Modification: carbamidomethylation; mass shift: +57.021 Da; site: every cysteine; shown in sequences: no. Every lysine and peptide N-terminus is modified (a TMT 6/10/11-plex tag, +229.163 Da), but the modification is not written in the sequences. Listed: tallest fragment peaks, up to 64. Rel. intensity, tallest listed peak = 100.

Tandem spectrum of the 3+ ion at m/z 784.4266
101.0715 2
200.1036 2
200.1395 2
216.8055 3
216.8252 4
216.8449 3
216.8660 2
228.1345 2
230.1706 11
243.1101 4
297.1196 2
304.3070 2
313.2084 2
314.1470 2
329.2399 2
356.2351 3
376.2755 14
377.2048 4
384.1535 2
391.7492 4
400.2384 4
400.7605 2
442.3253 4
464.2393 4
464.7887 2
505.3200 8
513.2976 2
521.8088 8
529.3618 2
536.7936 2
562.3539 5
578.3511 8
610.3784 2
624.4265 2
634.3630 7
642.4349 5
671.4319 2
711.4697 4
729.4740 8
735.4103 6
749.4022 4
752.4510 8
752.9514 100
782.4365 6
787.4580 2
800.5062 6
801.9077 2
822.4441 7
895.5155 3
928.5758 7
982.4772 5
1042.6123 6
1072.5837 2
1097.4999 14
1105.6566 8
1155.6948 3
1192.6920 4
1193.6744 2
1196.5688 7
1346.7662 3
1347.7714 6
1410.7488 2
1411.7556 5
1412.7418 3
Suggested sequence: LVSLSAQNLVDCSTEEK
Match probability: 0.99
Chemical formula: C94[13C]8H173N23[15N]2O35S
Calculated monoisotopic mass: 2350.2456 Da
Error: +5.3 ppm
Bonds covered: 15 of 16
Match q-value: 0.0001
Source protein: Cathepsin S (Ctss, Q02765)
Taxon: Rattus norvegicus
Order not fixed by the main ion series: L1-V2
Matched peaks: 101.0715 [imm Q] | 230.1706 [whole tag] | 314.1470 [int(AQN)] | 376.2755 [y1] | 442.3253 [b2] | 505.3200 [y2] | 529.3618 [b3] | 624.4265 [b4-H2O] | 634.3630 [y3] | 642.4349 [b4] | 711.4697 [b5-H2O] | 729.4740 [b5] | 735.4103 [y4] | 800.5062 [b6] | 822.4441 [y5] | 928.5758 [b7] | 982.4772 [y6] | 1042.6123 [b8] | 1097.4999 [y7] | 1155.6948 [b9] | 1196.5688 [y8]

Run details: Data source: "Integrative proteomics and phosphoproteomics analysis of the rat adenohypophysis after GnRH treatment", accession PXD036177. Taxon: Rattus norvegicus. Conditions of this sample: material: adenohypophysis; multiplexed conditions: negative control and GnRH (gonadorelin) treated. Proteolysis: trypsin. How were the spectra acquired? On Q Exactive HF, using HCD.